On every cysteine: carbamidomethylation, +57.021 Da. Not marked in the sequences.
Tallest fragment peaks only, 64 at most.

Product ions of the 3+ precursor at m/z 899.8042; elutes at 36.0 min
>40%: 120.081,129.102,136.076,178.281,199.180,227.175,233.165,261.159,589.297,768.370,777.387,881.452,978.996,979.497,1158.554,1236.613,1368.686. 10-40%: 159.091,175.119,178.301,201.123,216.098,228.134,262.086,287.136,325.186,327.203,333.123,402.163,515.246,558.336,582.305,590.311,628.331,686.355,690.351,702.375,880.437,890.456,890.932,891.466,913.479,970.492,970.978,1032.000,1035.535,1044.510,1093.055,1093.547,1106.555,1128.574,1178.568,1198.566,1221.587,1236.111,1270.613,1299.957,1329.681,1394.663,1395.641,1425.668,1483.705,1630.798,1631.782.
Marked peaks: 175.119 is y1 +R, 582.305 is y4 +YLM, 768.370 is y6 +GE, 881.452 is y7 +L, 1044.510 is y8 +Y, 1158.554 is y9 +N, 1368.686 is y11 +PI, 1483.705 is y12 +D, 1630.798 is y13 +F, 978.996 is y16^2+ +PTK, 1035.535 is y17^2+ +I, 1093.055 is y18^2+ +D, 1128.574 is y19^2+ +A, 1236.111 is y21^2+ +SQ, 227.175 is b2 +LL, 628.331 is b6, 1329.681 is b12, 970.492 is y16-17^2+, 199.180 is a2, 201.123 is LS internal, 216.098 is SQ internal, 228.134 is IN internal, 287.136 is SQA internal, 325.186 is PIN internal, 327.203 is PTK internal, 402.163 is SQAD internal, 589.297 is PTKFD internal, 120.081 is immonium F, 136.076 is immonium Y, 979.497 is y16^2+ isotope, 1236.613 is y21^2+ isotope
Match: LLSQADIPTKFDPINYLGEYLMR [99%]
Elemental formula: C124H193N29O36S
Share of listed intensity explained: 58%
Bonds covered: 14 of 22
Protein match: EF-hand calcium-binding domain-containing protein 5 (Efcab5, A0JP43)
Organism: Mus musculus

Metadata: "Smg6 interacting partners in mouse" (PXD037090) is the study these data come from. Origin (species): Mus musculus. Adult mouse testis lysate in nondenaturing buffer; IP with anti-SMG6, anti-SMG7 or rabbit IgG on Dynabeads Protein G; washed; nanoLC (C18, 30 min gradient) Orbitrap MS with HCD data-dependent acquisition. Conditions of this sample: material: chromatoid body from testis; genotype: Smg6 germ-cell conditional knockout (Ngn3-Cre); extract: DDX4 immunoprecipitation (chromatoid body isolation). The proteins had been digested by trypsin. Setup: LTQ Orbitrap Elite, HCD.